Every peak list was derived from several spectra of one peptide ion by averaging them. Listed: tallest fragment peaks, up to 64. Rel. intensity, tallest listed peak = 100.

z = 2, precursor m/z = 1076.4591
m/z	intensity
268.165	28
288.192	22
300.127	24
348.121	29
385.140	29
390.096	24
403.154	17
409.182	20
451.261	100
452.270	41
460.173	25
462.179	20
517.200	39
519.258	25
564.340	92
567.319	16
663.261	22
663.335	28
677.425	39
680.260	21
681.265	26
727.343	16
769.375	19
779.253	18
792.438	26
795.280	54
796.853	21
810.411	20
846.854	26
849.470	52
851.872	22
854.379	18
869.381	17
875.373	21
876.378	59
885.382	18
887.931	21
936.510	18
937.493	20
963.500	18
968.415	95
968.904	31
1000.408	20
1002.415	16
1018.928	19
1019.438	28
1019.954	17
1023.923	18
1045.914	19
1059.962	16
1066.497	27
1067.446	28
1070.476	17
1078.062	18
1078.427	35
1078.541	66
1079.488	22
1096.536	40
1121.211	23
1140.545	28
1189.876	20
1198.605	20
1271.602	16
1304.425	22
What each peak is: [(451.261, "y3+"), (968.415, "y16++"), (564.340, "y4+"), (1078.541, "y9-H2O+"), (795.280, "b7+"), (849.470, "y7+"), (452.270, "y3+ isotope"), (1096.536, "y9+"), (517.200, "b5+"), (677.425, "y5+"), (968.904, "y16++ isotope"), (385.140, "b3-H2O+"), (1019.438, "y17++ isotope"), (1067.446, "p-H2O++"), (792.438, "y6+"), (846.854, "y14++"), (460.173, "b4+"), (288.192, "y2+"), (1079.488, "y9-NH3+"), (680.260, "b6+"), (875.373, "y15++"), (1018.928, "y17++"), (936.510, "y8+"), (403.154, "b3+"), (1019.954, "y17++ 2nd isotope")]
Proposed peptides:
- DTWGGYDC(cam)TC(cam)SGDLLYIR: 99%
Modified residues: carbamidomethylation on C8 and carbamidomethylation on C10 | Intensity explained: 53% | Order taken from the database: C8-T9, I17-R18

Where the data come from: This one is from Zea mays. Fragmentation: CID.